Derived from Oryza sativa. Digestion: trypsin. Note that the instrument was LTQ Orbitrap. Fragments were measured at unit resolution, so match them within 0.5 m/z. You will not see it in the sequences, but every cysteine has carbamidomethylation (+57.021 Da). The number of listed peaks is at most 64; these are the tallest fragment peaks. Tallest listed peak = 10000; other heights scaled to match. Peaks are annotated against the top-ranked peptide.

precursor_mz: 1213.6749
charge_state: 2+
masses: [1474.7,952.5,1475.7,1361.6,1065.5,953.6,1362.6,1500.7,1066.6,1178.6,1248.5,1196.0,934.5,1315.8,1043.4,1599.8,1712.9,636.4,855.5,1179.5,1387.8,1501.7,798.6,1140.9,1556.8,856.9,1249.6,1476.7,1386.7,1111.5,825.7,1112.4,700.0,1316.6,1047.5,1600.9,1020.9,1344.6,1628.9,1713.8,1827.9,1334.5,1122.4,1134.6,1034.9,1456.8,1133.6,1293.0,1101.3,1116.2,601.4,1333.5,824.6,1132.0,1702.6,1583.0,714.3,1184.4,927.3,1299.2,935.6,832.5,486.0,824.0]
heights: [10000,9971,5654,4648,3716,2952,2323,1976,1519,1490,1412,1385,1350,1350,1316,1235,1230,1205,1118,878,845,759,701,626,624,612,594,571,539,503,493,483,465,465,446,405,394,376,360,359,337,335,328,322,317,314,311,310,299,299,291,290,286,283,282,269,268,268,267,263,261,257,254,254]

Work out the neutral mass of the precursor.
Computed: 2425.335 Da. Method: (m/z − 1.00728) × 2.

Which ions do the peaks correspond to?
798.6 (y8), 855.5 (y9), 952.5 (y10), 1065.5 (y11), 1178.6 (y12), 1315.8 (y13), 1386.7 (y14), 1500.7 (y15), 1599.8 (y16), 1712.9 (y17), 856.9 (y17^2), 1827.9 (y18), 1043.4 (y20^2), 714.3 (b6), 1111.5 (b10), 1248.5 (b11), 1361.6 (b12), 1474.7 (b13), 1628.9 (b15), 934.5 (y10-H2O), 1047.5 (y11-H2O), 1344.6 (b12-NH3), 1456.8 (b13-H2O), 935.6 (y10-H2O 13C), 953.6 (y10 13C), 1066.6 (y11 13C), 1179.5 (y12 13C), 1249.6 (b11 13C), 1362.6 (b12 13C), 1475.7 (b13 13C), 1501.7 (y15 13C), 1600.9 (y16 13C), 1713.8 (y17 13C)

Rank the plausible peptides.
{"ILDWADIVNAHIIPGPGIVDGLK": 0.99}

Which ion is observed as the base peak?
Assignment for m/z 1474.7: b13, i.e. the first 13 residues (ILDWADIVNAHII), charge 1+.

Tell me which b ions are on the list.
b6, b10, b11, b12, b13 and b15.

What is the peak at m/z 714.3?
m/z 714.3 is b6: the first 6 residues (ILDWAD), charge 1+.

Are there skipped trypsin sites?
The peptide contains none.